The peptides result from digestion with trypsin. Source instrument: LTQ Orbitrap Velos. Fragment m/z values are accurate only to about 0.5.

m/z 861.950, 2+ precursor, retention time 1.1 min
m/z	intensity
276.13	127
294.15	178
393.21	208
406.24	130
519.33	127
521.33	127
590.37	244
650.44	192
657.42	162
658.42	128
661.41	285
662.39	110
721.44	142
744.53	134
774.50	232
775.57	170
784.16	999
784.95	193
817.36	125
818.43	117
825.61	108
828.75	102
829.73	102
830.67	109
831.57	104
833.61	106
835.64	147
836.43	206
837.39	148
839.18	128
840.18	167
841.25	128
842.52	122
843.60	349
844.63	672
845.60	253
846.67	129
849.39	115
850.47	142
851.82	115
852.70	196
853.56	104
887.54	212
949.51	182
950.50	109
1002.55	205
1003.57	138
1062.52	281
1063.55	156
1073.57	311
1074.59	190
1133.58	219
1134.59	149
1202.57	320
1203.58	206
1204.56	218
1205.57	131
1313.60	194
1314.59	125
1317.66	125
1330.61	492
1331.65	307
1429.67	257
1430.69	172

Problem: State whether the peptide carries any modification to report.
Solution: No reportable modification.

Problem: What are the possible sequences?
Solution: GVHVQEADLLAALDSGK
Assignment confidence: secure, 99%

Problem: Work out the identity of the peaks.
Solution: 276.13 is b3-H2O, 294.15 is b3, 393.21 is b4, 406.24 is y4, 519.33 is y5, 521.33 is b5, 590.37 is y6, 650.44 is b6, 661.41 is y7, 662.39 is y7 13C, 721.44 is b7, 774.50 is y8, 784.16 is y15++, 833.61 is y16++, 836.43 is b8, 887.54 is y9, 949.51 is b9, 950.50 is b9 13C, 1002.55 is y10, 1003.57 is y10 13C, 1062.52 is b10, 1063.55 is b10 13C, 1073.57 is y11, 1074.59 is y11 13C, 1133.58 is b11, 1134.59 is b11 13C, 1202.57 is y12, 1203.58 is y12 13C, 1204.56 is b12, 1205.57 is b12 13C, 1313.60 is y13-NH3, 1314.59 is y13-NH3 13C, 1317.66 is b13, 1330.61 is y13, 1331.65 is y13 13C, 1429.67 is y14, 1430.69 is y14 13C

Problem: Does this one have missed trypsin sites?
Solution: No site was missed.

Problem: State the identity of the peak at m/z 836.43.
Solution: The ion b8 gives the peak at m/z 836.43; it corresponds to the first 8 residues (GVHVQEAD), charge 1+.